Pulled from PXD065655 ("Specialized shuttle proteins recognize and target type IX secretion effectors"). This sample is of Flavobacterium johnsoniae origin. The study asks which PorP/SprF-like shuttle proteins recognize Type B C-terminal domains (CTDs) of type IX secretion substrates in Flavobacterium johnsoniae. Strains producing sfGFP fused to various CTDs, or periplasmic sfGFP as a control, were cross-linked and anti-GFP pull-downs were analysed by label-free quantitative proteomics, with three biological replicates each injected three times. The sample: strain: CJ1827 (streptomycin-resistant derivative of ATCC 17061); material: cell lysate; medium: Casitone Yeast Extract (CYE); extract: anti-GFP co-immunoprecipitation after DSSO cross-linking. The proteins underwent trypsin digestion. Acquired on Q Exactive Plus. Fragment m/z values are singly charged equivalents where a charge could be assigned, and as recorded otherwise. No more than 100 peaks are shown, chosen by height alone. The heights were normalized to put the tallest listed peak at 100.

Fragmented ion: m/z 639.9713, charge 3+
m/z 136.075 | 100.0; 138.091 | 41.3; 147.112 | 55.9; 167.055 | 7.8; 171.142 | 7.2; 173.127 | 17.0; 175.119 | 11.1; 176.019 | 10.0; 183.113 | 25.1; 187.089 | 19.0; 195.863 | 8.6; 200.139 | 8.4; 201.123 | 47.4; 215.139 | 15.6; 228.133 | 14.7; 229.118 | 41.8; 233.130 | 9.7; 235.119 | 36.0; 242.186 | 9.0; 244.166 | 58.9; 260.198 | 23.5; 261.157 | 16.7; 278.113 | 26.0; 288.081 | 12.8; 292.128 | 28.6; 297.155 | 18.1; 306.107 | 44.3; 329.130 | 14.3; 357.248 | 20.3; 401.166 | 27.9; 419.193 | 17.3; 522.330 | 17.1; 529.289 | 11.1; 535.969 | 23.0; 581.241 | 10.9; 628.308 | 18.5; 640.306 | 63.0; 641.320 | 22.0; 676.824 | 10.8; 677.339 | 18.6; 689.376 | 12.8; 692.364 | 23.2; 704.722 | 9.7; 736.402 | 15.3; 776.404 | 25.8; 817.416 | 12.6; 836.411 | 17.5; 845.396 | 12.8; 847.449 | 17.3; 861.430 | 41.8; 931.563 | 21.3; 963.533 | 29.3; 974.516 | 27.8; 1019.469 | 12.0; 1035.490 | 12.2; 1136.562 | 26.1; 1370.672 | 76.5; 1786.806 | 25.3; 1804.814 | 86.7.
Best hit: LDD[Carbamidomethyl]FPHTGAQSYGDLPK
Reliability: 0.85
Mods: carbamidomethylation on D3
Formula: C85H124N22O29
Monoisotopic mass: 1916.8905 Da
Error: +0.8 ppm
Explained intensity: 46%
Backbone bonds with an ion: 10 of 16
Order taken from the database: P5-H6, T7-S11, G13-D14
Interpreted peaks: Imm-Y (136.075); y1 (147.112); a2 (201.123); b2 (229.118); int(PH) (235.119); y2 (244.166); int(DD[Carbamidomethyl]) (288.081); y3 (357.248); b3 (401.166); y5 (529.289); y12-H2O²⁺ (628.308); y13-H2O²⁺ (676.824); y6 (692.364); y15²⁺ (845.396); y11 (1136.562); y13 (1370.672); y16-H2O (1786.806); y16 (1804.814)